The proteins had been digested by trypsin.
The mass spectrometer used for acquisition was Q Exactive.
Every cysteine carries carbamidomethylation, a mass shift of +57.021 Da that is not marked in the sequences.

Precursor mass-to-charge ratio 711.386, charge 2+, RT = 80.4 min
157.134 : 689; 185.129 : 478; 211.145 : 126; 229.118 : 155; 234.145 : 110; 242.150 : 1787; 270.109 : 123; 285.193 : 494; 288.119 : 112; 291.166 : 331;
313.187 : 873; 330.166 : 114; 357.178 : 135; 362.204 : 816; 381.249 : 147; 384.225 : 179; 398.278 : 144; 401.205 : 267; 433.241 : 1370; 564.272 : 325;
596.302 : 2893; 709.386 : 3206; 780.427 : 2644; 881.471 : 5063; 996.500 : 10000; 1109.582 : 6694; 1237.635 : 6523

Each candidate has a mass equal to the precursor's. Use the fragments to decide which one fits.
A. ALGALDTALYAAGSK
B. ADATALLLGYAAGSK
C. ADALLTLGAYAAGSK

Choose A, ALGALDTALYAAGSK.

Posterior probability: 99%
Fragment ions:
996.500	y10
1109.582	y11
1237.635	y13
881.471	y9
709.386	y7
596.302	y6
780.427	y8
242.150	b3
433.241	y5
313.187	b4
362.204	y4
157.134	a2
285.193	a4
185.129	b2
291.166	y3
401.205	int. ALDT
229.118	int. LD
357.178	int. GALD
270.109	int. DTA-H2O
330.166	int. LDT
288.119	int. DTA
234.145	y2